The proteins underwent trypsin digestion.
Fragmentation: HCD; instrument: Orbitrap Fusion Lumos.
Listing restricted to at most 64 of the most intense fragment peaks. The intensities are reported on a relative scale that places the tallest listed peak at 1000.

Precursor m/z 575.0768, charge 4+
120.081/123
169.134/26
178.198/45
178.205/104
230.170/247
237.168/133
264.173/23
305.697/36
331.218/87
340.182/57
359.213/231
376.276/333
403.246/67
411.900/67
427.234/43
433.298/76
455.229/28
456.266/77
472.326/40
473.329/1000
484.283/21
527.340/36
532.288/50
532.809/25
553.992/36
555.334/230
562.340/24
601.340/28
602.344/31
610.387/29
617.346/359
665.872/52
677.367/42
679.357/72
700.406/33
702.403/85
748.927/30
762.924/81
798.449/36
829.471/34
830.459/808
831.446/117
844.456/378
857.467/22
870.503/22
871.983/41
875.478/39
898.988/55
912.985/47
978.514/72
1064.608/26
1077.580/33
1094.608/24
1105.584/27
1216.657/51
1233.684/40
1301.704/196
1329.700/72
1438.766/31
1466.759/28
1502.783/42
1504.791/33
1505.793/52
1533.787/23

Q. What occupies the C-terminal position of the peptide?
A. Lysine, i.e. K.

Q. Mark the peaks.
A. {"376.276": "y1 +K(tmt)", "473.329": "y2 +P", "237.168": "y2^2", "610.387": "y3 +H", "305.697": "y3^2", "870.503": "y5 +PY", "484.283": "y6^2 +P", "1064.608": "y7 +P", "532.809": "y7^2", "798.449": "y11^2", "871.983": "y12^2 +F", "359.213": "b1 +(tmt)-E", "456.266": "b2 +P", "555.334": "b3 +V", "702.403": "b4 +F", "831.446": "b5 +E", "978.514": "b6 +F", "1077.580": "b7 +V", "1233.684": "b8 +R", "617.346": "b8^2", "665.872": "b9^2 +P", "762.924": "b11^2 +PP", "844.456": "b12^2 +Y", "912.985": "b13^2 +H", "602.344": "y8-NH3^2", "1216.657": "b8-NH3", "331.218": "a1", "527.340": "a3", "403.246": "int(FVR)", "455.229": "int(PPPY)", "532.288": "int(EFVR)", "120.081": "imm. F", "230.170": "tag ion"}

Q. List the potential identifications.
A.
  (tmt)-EPVFEFVRPPPYHPK(tmt), very strong, 99%

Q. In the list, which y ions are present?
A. y1, y2, y3, y5, y6, y7, y11 and y12.

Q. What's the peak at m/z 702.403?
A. The peak at m/z 702.403 belongs to b4, i.e. the first 4 residues (EPVF), charge 1+.

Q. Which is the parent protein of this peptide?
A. Large ribosomal subunit protein mL38 (Mrpl38, Q8K2M0), residues 339 to 353.

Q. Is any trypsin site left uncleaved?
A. Missed cleavages: none.